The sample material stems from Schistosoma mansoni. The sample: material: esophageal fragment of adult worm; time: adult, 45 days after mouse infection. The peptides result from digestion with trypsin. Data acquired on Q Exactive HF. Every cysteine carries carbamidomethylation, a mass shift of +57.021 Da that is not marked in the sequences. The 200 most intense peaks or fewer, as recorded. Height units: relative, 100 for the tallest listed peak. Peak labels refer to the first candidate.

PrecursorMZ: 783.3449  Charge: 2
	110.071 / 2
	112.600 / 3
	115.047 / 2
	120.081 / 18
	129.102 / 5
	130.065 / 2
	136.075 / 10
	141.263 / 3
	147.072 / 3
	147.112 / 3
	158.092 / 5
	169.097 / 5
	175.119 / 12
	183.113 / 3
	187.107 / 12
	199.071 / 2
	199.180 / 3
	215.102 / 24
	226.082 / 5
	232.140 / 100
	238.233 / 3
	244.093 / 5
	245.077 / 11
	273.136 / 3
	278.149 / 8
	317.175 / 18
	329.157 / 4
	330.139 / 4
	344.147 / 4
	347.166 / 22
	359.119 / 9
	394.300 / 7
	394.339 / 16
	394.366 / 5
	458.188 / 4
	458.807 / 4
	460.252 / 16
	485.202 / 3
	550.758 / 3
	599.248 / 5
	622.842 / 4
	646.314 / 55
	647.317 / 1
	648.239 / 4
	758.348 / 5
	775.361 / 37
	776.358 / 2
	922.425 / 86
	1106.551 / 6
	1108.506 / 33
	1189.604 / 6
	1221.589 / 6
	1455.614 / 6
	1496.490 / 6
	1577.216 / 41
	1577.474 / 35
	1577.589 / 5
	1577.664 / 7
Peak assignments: 120.081 F immonium, 158.092 y(1)-NH3, 175.119 y(1), 187.107 a(2), 215.102 b(2), 226.082 internal EN-H2O, 232.140 y(2), 244.093 internal EN, 245.077 internal DE, 329.157 y(3)-H2O, 330.139 y(3)-NH3, 344.147 b(3), 347.166 y(3), 359.119 internal DEN, 458.188 b(4), 460.252 y(4), 646.314 y(6), 647.317 y(6) iso1, 775.361 y(7), 776.358 y(7) iso1, 922.425 y(8), 1108.506 y(9)
Top hit: VDENWFEGELN[Deamidated]GR
Probability correct: 99%
Formula: C68H96N18O25
Error: -2.7 ppm
Measured neutral mass: 1564.675 Da